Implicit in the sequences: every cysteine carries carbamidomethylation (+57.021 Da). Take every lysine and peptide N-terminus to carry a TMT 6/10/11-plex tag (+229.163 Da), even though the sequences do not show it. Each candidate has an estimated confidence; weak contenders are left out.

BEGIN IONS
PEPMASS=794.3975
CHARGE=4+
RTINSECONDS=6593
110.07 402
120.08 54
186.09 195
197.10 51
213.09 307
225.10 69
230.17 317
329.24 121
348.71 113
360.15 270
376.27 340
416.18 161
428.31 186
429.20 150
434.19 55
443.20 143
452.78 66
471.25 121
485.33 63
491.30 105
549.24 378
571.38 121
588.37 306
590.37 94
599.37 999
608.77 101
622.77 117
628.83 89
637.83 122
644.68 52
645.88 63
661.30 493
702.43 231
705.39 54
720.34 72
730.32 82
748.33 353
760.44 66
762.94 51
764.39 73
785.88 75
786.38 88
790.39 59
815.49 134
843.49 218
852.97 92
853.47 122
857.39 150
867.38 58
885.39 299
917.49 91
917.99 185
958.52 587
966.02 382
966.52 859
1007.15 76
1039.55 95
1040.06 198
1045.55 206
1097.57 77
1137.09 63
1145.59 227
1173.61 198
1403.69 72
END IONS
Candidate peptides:
  DGSGDSHPDFPEDADIDLKDVDK - 0.99
Mass error: -0.0 ppm | Bonds covered: 14 of 22 | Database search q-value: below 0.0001 | Measured neutral mass: 3173.561 Da | Order taken from the database: D1-D5, P8-D9, D13-D15, L18-K19
Fragment annotation: immonium H (110.07), immonium F (120.08), whole tag (230.17), int. PDF (360.15), y1+ (376.27), b7-H2O++ (434.19), b7++ (443.20), y2+ (491.30), b9++ (549.24), y6++ (588.37), y3+ (590.37), b10++ (622.77), y7++ (645.88), b5+ (661.30), y8++ (702.43), y4+ (705.39), a6+ (720.34), b6-H2O+ (730.32), b6+ (748.33), y11++ (852.97), y11++ isotope (853.47), a7+ (857.39), b7-H2O+ (867.38), b7+ (885.39), y12++ (917.49), y12++ isotope (917.99), y13++ (966.02), y13++ isotope (966.52), y14++ (1039.55), y14++ isotope (1040.06), y16++ (1145.59)

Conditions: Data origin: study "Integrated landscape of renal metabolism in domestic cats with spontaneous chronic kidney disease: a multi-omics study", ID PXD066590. Taxon: Felis catus. Experimental condition: material: kidney cortex. Cleavage enzyme: trypsin. The instrument used was Orbitrap Fusion Lumos.